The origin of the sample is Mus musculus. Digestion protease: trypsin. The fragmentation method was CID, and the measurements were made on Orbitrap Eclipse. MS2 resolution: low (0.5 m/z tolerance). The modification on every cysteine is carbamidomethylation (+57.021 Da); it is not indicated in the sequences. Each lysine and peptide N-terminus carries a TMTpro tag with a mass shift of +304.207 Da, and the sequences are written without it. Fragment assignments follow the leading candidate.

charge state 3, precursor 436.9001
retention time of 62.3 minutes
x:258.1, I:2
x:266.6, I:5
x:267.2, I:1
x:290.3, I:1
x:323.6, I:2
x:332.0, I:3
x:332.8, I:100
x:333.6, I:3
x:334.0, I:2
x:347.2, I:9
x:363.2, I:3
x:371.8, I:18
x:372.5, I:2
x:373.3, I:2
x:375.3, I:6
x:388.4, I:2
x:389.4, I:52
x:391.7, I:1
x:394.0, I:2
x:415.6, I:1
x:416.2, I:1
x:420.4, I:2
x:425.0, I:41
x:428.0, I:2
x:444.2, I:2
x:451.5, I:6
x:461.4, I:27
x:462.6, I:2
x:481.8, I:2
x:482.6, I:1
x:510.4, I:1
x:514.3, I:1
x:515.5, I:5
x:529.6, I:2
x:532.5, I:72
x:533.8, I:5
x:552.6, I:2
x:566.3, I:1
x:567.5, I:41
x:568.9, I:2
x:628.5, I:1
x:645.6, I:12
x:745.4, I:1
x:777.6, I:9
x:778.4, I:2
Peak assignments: 323.6 (y(6)++), 332.8 (b(3)++), 347.2 (y(3)), 371.8 (y(7)++), 389.4 (b(4)++), 420.4 (b(1)), 425.0 (b(5)++), 461.4 (y(4)), 462.6 (y(4) M+1), 481.8 (b(6)++), 532.5 (y(5)), 567.5 (b(2)), 645.6 (y(6)), 777.6 (b(4)), 778.4 (b(4) M+1)
Peptide candidates: {"DFPIANGDR": "99%"}
PTMs: only the fixed ones
Theoretical neutral mass: 1307.6795 Da
Error: -0.8 ppm
Explained intensity: 85%